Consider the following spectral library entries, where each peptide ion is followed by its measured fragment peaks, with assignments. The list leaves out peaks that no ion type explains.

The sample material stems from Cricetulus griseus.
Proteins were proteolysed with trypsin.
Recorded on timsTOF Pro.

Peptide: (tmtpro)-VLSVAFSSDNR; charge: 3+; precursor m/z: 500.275
120.0810 (100%) <imm F>, 158.0950 (15%) <y1-NH3>, 272.1340 (16%) <y2-NH3>, 289.1640 (12%) <y2>, 376.2870 (4%) <a1>, 404.2860 (12%) <b1>, 491.2160 (4%) <y4>, 517.3650 (17%) <b2>,
576.4030 (4%) <a3>, 578.2500 (7%) <y5>, 586.3770 (13%) <b3-H2O>, 604.3980 (22%) <b3>, 725.3220 (7%) <y6>, 796.3590 (13%) <y7>
Estimated probability: 99%

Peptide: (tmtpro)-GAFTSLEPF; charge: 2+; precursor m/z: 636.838
120.0830 (95%) <imm F>, 166.0850 (9%) <y1>, 263.1390 (33%) <y2>, 405.2800 (10%) <a2>, 433.2700 (47%) <b2>, 580.3430 (40%) <b3>, 653.3960 (13%) <a4>, 681.3850 (45%) <b4>,
740.4260 (31%) <a5>, 750.4090 (53%) <b5-H2O>, 768.4190 (100%) <b5>, 853.5090 (10%) <a6>, 881.5040 (46%) <b6>, 1010.5450 (16%) <b7>
Estimated probability: 90%

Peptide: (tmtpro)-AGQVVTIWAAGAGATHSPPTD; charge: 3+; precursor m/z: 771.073
110.0720 (58%) <imm H>, 159.0930 (99%) <imm W>, 199.1060 (19%) <int(PT)>, 429.1990 (56%) <y4>, 533.3400 (13%) <a3>, 561.3290 (70%) <b3>, 653.2880 (12%) <y6>, 660.3990 (100%) <b4>,
759.4660 (48%) <b5>, 842.5050 (67%) <b6-H2O>, 860.5120 (52%) <b6>, 882.3920 (15%) <y9>, 955.5830 (20%) <b7-H2O>, 973.6020 (21%) <b7>, 1010.4450 (13%) <y11>, 1081.4900 (13%) <y12>,
1152.5240 (12%) <y13>, 1159.6720 (15%) <b8>, 1230.7090 (16%) <b9>
Estimated probability: 99%

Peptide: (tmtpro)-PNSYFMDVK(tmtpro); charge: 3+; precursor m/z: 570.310
120.0820 (100%) <imm F>, 136.0770 (99%) <imm Y>, 305.2150 (9%) <tag ion>, 451.3190 (22%) <y1>, 488.3120 (6%) <a2>, 516.3070 (23%) <b2>, 550.3850 (17%) <y2>, 575.3450 (17%) <a3>,
585.3300 (21%) <b3-H2O>, 603.3420 (54%) <b3>, 665.4160 (31%) <y3>, 738.4090 (18%) <a4>, 748.3860 (3%) <b4-H2O>, 766.4010 (24%) <b4>, 796.4510 (4%) <y4>
Estimated probability: 99%